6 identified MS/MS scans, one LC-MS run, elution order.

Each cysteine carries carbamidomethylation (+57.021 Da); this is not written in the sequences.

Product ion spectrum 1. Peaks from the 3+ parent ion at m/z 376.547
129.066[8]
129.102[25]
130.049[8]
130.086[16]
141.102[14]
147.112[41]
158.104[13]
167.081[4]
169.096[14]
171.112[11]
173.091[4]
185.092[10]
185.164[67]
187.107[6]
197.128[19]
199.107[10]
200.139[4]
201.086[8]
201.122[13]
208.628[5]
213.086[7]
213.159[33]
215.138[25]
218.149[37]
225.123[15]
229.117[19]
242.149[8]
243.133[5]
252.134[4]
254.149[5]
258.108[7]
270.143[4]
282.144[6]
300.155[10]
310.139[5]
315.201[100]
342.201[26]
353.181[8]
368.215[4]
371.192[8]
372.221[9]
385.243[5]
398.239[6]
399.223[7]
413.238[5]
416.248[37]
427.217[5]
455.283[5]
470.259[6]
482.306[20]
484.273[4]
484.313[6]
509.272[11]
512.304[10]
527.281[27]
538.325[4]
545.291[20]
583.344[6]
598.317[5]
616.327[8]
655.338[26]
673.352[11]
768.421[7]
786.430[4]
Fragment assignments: {"y1 +K": 147.112, "y2 +A": 218.149, "y3 +P": 315.201, "y3^2+": 158.104, "y4 +T": 416.248, "y4^2+": 208.628, "y5 +E": 545.291, "y6 +A": 616.327, "y7 +G": 673.352, "y8 +L": 786.430, "b2 +LV": 213.159, "b3 +E": 342.201, "b4 +L": 455.283, "b5 +G": 512.304, "b6 +A": 583.344, "y1-18": 129.102, "y1-17": 130.086, "y2-18": 200.139, "y2-17": 201.122, "y4-18": 398.239, "y4-17": 399.223, "y5-18": 527.281, "y6-18": 598.317, "y6-17^2+": 300.155, "y7-18": 655.338, "y8-18": 768.421, "a2": 185.164, "a5": 484.313, "int GA": 129.066, "int PA-28": 141.102, "int PA": 169.096, "int LG": 171.112, "int AE-28": 173.091, "int TP": 199.107, "int AE": 201.086, "int EL-28": 215.138, "int EL-18": 225.123, "int VE": 229.117, "int LGA": 242.149, "int EL": 243.133, "int TPA-18": 252.134, "int GAE": 258.108, "int TPA": 270.143, "int ELGA": 371.192}
Shortlist: {"LVELGAETPAK": "high"}
Backbone bonds with an ion: 9 of 10; Stretches of unproven order: L1-V2

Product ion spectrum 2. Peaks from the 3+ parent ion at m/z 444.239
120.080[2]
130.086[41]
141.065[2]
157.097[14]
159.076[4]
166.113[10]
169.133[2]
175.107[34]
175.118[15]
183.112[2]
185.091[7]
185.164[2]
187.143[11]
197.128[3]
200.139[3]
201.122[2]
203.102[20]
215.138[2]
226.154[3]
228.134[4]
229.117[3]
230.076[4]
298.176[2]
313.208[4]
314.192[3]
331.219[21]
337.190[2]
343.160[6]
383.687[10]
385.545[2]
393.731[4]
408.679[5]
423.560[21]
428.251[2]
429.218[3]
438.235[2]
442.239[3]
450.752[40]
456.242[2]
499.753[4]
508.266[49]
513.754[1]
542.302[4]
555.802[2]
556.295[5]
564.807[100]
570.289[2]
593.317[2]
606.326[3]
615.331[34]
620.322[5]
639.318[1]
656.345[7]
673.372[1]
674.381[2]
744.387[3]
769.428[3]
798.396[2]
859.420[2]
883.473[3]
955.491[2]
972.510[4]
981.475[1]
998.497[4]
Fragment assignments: {"y1 +R": 175.118, "y2 +R": 331.219, "y2^2+": 166.113, "y5 +NLD": 673.372, "y5^2+": 337.190, "y6^2+ +L": 393.731, "y7^2+ +N": 450.752, "y8^2+ +D": 508.266, "y9^2+ +L": 564.807, "y10^2+ +T": 615.331, "b2 +TT": 203.102, "y2-18": 313.208, "y2-17": 314.192, "y3-17": 429.218, "y4-17": 542.302, "y5-17": 656.345, "y6-17": 769.428, "y7-17": 883.473, "y7-17^2+": 442.239, "y8-17": 998.497, "y8-17^2+": 499.753, "y9-18^2+": 555.802, "y9-17^2+": 556.295, "y10-18^2+": 606.326, "b2-18": 185.091, "b3-18": 298.176, "b10-17^2+": 570.289, "a2": 175.107, "precursor-18^3+": 438.235, "int TL-28": 187.143, "int TL-18": 197.128, "int NL-28": 200.139, "int LD-28": 201.122, "int TL": 215.138, "int NL": 228.134, "int LD": 229.117, "int DN": 230.076, "int LDN": 343.160, "int LDNL": 456.242}
Shortlist: {"TTLDNLNLDRR": "high"}
Backbone bonds with an ion: 8 of 10; Stretches of unproven order: N7-D9

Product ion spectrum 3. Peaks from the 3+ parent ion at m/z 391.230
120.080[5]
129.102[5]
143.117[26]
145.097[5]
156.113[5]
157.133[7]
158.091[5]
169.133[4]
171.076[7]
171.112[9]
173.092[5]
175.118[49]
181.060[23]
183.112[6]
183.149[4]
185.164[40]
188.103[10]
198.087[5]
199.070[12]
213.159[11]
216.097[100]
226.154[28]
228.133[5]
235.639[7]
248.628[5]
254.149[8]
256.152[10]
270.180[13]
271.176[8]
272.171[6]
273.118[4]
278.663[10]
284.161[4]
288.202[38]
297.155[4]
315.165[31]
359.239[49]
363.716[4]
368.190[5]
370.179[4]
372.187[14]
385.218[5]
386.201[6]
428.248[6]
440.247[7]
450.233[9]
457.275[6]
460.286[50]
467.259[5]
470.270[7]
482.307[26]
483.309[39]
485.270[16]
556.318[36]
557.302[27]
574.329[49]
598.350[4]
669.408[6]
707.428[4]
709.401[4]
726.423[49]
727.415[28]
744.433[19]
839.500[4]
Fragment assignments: {"y1 +R": 175.118, "y2 +I": 288.202, "y3 +A": 359.239, "y4 +T": 460.286, "y5 +N": 574.329, "y7 +GI": 744.433, "b2 +SQ": 216.097, "b3 +V": 315.165, "b4 +I": 428.248, "b5 +G": 485.270, "b6 +I": 598.350, "y1-17": 158.091, "y2-17": 271.176, "y5-18": 556.318, "y5-17": 557.302, "y5-18^2+": 278.663, "y6-18": 669.408, "y7-18": 726.423, "y7-18^2+": 363.716, "y8-18": 839.500, "b2-18": 198.087, "b2-17": 199.070, "b3-18": 297.155, "b5-18": 467.259, "a2": 188.103, "a5": 457.275, "int IG-28": 143.117, "int TA-28": 145.097, "int IG": 171.112, "int TA": 173.092, "int VI-28": 185.164, "int VI": 213.159, "int QV": 228.133, "int VIG": 270.180, "int GINT": 386.201}
Shortlist: {"SQVIGINTAIR": "high"}
Backbone bonds with an ion: 9 of 10; Stretches of unproven order: S1-Q2

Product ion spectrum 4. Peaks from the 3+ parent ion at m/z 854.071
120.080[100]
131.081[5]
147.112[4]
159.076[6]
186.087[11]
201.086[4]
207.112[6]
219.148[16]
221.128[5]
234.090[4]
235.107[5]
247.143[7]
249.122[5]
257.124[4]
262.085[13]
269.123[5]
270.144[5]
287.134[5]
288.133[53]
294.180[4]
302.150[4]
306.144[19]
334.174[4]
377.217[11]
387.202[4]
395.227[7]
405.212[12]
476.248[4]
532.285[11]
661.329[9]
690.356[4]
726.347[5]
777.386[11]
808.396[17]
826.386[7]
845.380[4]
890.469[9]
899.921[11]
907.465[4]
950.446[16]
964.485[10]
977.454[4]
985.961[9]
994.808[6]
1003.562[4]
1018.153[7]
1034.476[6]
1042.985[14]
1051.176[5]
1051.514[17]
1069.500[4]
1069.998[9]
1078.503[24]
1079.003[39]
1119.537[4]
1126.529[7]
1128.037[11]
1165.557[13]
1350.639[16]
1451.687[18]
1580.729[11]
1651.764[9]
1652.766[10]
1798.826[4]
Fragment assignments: {"y1 +K": 147.112, "y2 +F": 294.180, "y3 +T": 395.227, "y4 +H": 532.285, "y6 +FE": 808.396, "y7 +V": 907.465, "y8 +G": 964.485, "y9 +S": 1051.514, "y10 +N": 1165.557, "y12 +GQ": 1350.639, "y13 +T": 1451.687, "y13^2+": 726.347, "y14 +E": 1580.729, "y15 +A": 1651.764, "y15^2+": 826.386, "y16 +F": 1798.826, "y16^2+": 899.921, "y17^2+ +T": 950.446, "y18^2+ +A": 985.961, "y19^2+ +N": 1042.985, "y20^2+ +A": 1078.503, "y21^2+ +V": 1128.037, "b2 +AS": 159.076, "b3 +F": 306.144, "b4 +V": 405.212, "b5 +A": 476.248, "b7 +NA": 661.329, "y3-18": 377.217, "y18-17^2+": 977.454, "y20-18^2+": 1069.500, "y20-17^2+": 1069.998, "b3-18": 288.133, "b4-18": 387.202, "a2": 131.081, "int AN": 186.087, "int AE": 201.086, "int SF-28": 207.112, "int FV-28": 219.148, "int TF-28": 221.128, "int SF": 235.107, "int FV": 247.143, "int TF": 249.122, "int ANA": 257.124, "int NAT-18": 269.123, "int NAT": 287.134, "int SFV": 334.174, "F immonium": 120.080, "y20^2+ M+1": 1079.003, "y15 M+1": 1652.766}
Shortlist: {"ASFVANATFAETGQNSGVFEHTFK": "high"}
Backbone bonds with an ion: 20 of 23; Stretches of unproven order: A1-S2, G13-Q14, F19-E20

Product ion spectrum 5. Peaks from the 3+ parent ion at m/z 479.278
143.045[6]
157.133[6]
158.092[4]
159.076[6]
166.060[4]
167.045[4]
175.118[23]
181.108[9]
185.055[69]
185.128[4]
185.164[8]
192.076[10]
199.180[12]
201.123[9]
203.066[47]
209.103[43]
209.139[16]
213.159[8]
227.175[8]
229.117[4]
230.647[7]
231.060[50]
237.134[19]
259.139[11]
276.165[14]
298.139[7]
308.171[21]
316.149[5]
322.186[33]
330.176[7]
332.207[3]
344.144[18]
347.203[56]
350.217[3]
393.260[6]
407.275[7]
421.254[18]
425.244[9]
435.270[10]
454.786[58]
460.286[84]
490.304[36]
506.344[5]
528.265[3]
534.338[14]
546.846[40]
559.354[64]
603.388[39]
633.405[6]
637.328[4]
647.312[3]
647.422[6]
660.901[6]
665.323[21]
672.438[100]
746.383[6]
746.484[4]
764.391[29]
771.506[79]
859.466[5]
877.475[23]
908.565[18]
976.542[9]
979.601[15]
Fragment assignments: {"y1 +R": 175.118, "y2 +T": 276.165, "y3 +A": 347.203, "y4 +L": 460.286, "y4^2+": 230.647, "y5 +V": 559.354, "y6 +L": 672.438, "y7 +V": 771.506, "y8 +H": 908.565, "y8^2+": 454.786, "y9 +A": 979.601, "y9^2+": 490.304, "y10^2+ +L": 546.846, "y11^2+ +L": 603.388, "y12^2+ +D": 660.901, "b2 +DD": 231.060, "b3 +L": 344.144, "b5 +LA": 528.265, "b6 +H": 665.323, "b7 +V": 764.391, "b8 +L": 877.475, "b9 +V": 976.542, "y1-17": 158.092, "y2-17": 259.139, "y3-17": 330.176, "b6-18": 647.312, "b7-18": 746.383, "b8-18": 859.466, "a2": 203.066, "a3": 316.149, "a6": 637.328, "int LA-28": 157.133, "int AH-28": 181.108, "int LA": 185.128, "int VL-28": 185.164, "int LL-28": 199.180, "int DL-28": 201.123, "int AH": 209.103, "int HV-28": 209.139, "int VL": 213.159, "int LL": 227.175, "int DL": 229.117, "int HV": 237.134, "int AHV": 308.171, "int LAH": 322.186, "int HVL": 350.217, "int LAHV": 421.254, "int LLAH": 435.270}
Shortlist: {"DDLLAHVLVLATR": "high"}
Backbone bonds with an ion: 12 of 12; Stretches of unproven order: none

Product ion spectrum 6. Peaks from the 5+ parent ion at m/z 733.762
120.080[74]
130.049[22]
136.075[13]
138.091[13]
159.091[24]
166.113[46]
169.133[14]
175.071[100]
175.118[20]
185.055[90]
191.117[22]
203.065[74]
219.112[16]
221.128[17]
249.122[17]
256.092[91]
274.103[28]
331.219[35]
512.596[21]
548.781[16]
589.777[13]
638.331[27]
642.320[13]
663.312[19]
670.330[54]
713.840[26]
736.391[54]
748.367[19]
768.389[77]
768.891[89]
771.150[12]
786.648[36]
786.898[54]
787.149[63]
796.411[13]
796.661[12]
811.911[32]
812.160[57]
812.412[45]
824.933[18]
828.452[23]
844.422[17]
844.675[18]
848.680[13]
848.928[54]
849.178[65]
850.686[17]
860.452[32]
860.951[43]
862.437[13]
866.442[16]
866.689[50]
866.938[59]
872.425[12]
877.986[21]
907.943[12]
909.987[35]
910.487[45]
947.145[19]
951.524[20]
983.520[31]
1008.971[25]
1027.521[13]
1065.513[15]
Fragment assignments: {"y1 +R": 175.118, "y2 +R": 331.219, "y2^2+": 166.113, "y9^2+": 548.781, "y11^2+ +GW": 670.330, "y13^2+ +PV": 768.389, "y13^3+": 512.596, "y14^2+ +L": 824.933, "y15^2+ +A": 860.452, "y16^2+ +V": 909.987, "y17^2+ +F": 983.520, "b2 +DS": 203.065, "b3 +A": 274.103, "b17^2+": 1008.971, "b18^2+ +L": 1065.513, "y11-64^2+": 638.331, "y13-64^2+": 736.391, "y15-64^2+": 828.452, "y16-64^2+": 877.986, "y17-64^2+": 951.524, "b2-18": 185.055, "b3-18": 256.092, "a2": 175.071, "int AF-28": 191.117, "int AF": 219.112, "int FT-28": 221.128, "int FT": 249.122, "F immonium": 120.080, "Y immonium": 136.075, "W immonium": 159.091, "y13^2+ M+1": 768.891, "y15^2+ M+1": 860.951, "y16^2+ M+1": 910.487}
Shortlist: {"DSAFTPAHWWLYSHFVALPVGWGM[+15.9949]VAIYDRR": "fairly high"}
Backbone bonds with an ion: 11 of 30; Stretches of unproven order: D1-S2, F4-H14, P19-V20, G21-W22, G23-D29

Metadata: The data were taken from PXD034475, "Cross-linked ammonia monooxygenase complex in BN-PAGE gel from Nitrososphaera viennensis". The sample under study is from Nitrososphaera viennensis EN76. Proteolytic enzyme: trypsin. These are HCD spectra acquired on Q Exactive HF.